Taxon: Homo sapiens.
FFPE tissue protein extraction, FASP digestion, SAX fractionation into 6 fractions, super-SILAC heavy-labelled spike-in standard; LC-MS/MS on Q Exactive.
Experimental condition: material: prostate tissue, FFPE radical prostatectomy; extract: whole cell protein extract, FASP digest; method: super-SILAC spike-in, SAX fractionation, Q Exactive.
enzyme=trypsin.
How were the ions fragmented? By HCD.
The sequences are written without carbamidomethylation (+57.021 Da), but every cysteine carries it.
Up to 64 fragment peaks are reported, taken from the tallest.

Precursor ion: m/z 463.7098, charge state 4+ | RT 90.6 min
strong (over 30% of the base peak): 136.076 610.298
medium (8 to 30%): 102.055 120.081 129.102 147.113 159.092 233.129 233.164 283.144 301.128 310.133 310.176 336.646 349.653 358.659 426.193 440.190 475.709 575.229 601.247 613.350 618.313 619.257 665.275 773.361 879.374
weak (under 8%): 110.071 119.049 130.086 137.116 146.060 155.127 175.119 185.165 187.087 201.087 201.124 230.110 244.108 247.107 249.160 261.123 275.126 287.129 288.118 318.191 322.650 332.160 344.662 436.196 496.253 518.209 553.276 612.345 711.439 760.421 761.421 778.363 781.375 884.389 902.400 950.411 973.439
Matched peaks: 147.113 is y1 +K, 310.176 is y2 +Y, 496.253 is y3 +W, 553.276 is y4 +G, 610.298 is y5 +G, 773.361 is y6 +Y, 902.400 is y7 +E, 973.439 is y8 +A, 275.126 is b2 +HH, 518.209 is b5 +EGG, 619.257 is b6 +T, 310.133 is b6 2+, 358.659 is b7 2+ +P, 879.374 is b8 +Y, 440.190 is b8 2+, 950.411 is b9 +A, 475.709 is b9 2+, 129.102 is y1-H2O, 130.086 is y1-NH3, 884.389 is y7-H2O, 601.247 is b6-H2O, 301.128 is b6-H2O 2+, 349.653 is b7-H2O 2+, 201.087 is internal-AE, 233.129 is internal-PY-CO, 244.108 is internal-GW, 261.123 is internal-PY, 332.160 is internal-PYA, 102.055 is imm E, 110.071 is imm H, 136.076 is imm Y, 159.092 is imm W
Suggested sequence: HHEGGTPYAEYGGWYK (confident, 99%)
Modifications: none
Mass error: +4.8 ppm
Matched intensity: 65%
Bond coverage: 12 of 15
From protein: Kinesin light chain 4 (KLC4, Q9NSK0)
Position in protein: 439-454
Protein's organism: Homo sapiens
Stretches of unproven order: E3-G5